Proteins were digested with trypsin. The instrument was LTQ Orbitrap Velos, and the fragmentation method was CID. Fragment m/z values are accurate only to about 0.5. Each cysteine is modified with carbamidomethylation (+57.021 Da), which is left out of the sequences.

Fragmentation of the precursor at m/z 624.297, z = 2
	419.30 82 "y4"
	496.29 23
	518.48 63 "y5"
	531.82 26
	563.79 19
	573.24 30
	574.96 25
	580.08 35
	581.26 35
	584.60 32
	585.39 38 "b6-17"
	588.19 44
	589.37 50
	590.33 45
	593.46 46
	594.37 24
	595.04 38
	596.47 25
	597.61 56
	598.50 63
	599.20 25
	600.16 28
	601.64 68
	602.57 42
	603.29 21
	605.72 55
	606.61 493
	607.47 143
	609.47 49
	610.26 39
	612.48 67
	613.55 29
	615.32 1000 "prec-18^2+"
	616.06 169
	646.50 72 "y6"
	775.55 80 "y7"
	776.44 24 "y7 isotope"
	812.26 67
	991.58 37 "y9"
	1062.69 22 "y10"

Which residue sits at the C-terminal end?
Residue: lysine (K).

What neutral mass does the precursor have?
1246.579 Da, i.e. (m/z − 1.00728) × 2.

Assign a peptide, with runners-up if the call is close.
QGATDEQVNSAK (confidence 0.99)